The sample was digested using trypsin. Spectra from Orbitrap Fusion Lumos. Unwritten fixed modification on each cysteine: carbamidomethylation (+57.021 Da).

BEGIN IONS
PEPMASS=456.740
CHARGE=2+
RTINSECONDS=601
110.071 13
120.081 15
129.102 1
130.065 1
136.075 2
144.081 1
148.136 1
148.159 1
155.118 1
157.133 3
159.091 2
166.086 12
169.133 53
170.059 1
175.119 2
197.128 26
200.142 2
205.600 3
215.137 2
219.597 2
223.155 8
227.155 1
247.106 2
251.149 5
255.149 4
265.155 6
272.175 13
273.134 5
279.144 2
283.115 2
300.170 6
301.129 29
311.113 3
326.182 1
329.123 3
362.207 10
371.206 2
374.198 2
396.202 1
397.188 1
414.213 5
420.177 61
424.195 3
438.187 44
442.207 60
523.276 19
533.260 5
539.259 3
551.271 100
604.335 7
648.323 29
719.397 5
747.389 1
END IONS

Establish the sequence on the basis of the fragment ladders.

The precursor at m/z 456.740, charge 2+, has a neutral mass of 911.465 Da.

Stepping through the y ions from the C-terminus, beginning from water plus a proton (19.018):
y1 166.086: +147.068 = F
y2 265.155: +99.069 = V
y3 362.207: +97.052 = P
From the end of the y ladder to the whole peptide (MH+): 550.27 = unidentified residues

With a proton (1.007) as the starting point, the b ladder from the N-terminus reads:
b2 301.129: +300.122 = possibly H + Y, or N + W (order not shown)
b3 438.187: +137.058 = H
b4 551.271: +113.084 = L/I
b5 648.323: +97.052 = P
b6 747.389: +99.066 = V
From the final b ion to the full peptide (MH+, water subtracted): 147.07 = F

These singly charged ions give only part of the sequence: <300.122>HLPVF. Each L may be isoleucine.

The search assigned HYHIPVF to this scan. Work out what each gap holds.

HY weighs 300.122, for the gap of 300.122.
Total: 911.465 Da calculated, 911.465 Da from the precursor.

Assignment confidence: confident
Interpreted peaks: 166.086: y1, 265.155: y2, 362.207: y3, 301.129: b2, 438.187: b3, 551.271: b4, 648.323: b5, 747.389: b6, 374.198: b6²⁺, 283.115: b2-H2O, 420.177: b3-H2O, 533.260: b4-H2O, 273.134: a2, 523.276: a4, 719.397: a6, 169.133: internal-PV-CO, 197.128: internal-PV, 223.155: internal-HI-CO, 251.149: internal-HI, 414.213: internal-YHI, 110.071: imm. H, 120.081: imm. F, 136.075: imm. Y